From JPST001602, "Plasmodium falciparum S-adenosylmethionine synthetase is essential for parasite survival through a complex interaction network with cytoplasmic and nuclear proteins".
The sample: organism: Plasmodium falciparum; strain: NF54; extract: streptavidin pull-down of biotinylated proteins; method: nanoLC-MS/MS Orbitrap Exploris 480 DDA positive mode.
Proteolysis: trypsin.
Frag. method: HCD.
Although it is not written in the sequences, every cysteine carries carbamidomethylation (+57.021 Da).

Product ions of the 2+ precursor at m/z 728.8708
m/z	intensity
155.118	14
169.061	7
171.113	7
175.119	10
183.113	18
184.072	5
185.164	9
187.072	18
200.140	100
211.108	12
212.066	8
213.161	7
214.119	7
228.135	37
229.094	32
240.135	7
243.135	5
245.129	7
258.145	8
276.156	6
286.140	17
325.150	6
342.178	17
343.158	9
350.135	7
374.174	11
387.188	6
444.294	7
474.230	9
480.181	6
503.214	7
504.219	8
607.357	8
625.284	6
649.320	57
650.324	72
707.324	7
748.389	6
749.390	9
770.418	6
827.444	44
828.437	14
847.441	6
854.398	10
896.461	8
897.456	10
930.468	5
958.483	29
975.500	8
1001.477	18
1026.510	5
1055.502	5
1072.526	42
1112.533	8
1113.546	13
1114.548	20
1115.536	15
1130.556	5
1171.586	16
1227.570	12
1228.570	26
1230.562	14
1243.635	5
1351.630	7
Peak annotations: 175.12 [y1 +R] | 444.29 [y4 +GVL] | 607.36 [y5 +Y] | 770.42 [y6 +Y] | 827.44 [y7 +G] | 958.48 [y8 +M] | 1072.53 [y9 +N] | 1171.59 [y10 +V] | 187.07 [b2 +EG] | 286.14 [b3 +V] | 1055.50 [y9-NH3] | 169.06 [b2-H2O] | 258.15 [a3]
Shortlist:
1. EGVVNMGYYGVLR 99%
Formula: C65H101N17O19S | Calculated mass: 1455.7180 Da | Error: +6.2 ppm | Bonds covered: 9 of 12 | Observed mass: 1455.727 Da